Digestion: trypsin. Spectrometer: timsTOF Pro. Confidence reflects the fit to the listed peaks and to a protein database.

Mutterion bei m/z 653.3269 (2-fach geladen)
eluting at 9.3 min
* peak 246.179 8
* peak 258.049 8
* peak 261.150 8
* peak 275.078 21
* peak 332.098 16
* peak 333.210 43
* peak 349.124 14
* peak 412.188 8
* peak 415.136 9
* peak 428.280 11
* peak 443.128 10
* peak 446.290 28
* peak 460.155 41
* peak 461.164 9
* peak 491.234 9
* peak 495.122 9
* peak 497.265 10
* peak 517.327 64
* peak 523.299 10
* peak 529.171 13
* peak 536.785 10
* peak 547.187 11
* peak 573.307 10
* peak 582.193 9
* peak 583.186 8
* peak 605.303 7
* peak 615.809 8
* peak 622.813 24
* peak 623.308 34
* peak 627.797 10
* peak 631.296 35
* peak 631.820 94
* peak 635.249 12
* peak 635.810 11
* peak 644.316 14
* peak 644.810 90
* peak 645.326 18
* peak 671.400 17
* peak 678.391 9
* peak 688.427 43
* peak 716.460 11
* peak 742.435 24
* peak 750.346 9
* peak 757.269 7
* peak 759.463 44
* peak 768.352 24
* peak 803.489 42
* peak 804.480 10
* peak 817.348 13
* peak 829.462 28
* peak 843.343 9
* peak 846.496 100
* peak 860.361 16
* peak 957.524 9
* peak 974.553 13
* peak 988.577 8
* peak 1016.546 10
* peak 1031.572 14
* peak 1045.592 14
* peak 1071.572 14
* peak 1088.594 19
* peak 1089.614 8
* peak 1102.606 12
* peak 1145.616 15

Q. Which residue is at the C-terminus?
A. K = lysine.

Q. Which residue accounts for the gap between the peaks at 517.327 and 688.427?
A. The gap amounts to 171.100; the matching residue is lysine (K) with carbamylation at residue mass 171.101.

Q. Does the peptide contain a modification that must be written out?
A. Yes, the peptide is modified: carbamidomethylation on C1 and carbamylation on K8.

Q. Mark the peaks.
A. 246.179 y2 +VK | 333.210 y3 +S | 446.290 y4 +L | 517.327 y5 +A | 688.427 y6 +K[Carbamyl] | 759.463 y7 +A | 846.496 y8 +S | 974.553 y9 +Q | 1031.572 y10 +G | 1088.594 y11 +G | 1145.616 y12 +G | 573.307 y12++ | 275.078 b3 +C[Carbamidomethyl]GG | 332.098 b4 +G | 460.155 b5 +Q | 547.187 b6 +S | 860.361 b9 +AK[Carbamyl]A | 428.280 y4-H2O | 671.400 y6-NH3 | 742.435 y7-NH3 | 829.462 y8-NH3 | 957.524 y9-NH3 | 1071.572 y11-NH3 | 443.128 b5-NH3 | 529.171 b6-H2O | 644.316 precursor-H2O++ | 644.810 precursor-NH3++

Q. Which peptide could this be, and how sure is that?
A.
- C[Carbamidomethyl]GGGQSAK[Carbamyl]ALSVK (90%)

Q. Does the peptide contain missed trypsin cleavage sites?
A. There are none.

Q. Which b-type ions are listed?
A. b3, b4, b5, b6 and b9.

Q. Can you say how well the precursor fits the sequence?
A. Referenced to the computed m/z of 653.3326, the error is -8.8 ppm.

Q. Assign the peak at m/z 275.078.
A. The peak at m/z 275.078 is the ion b3, which here means the first 3 residues (CGG), charge 1+.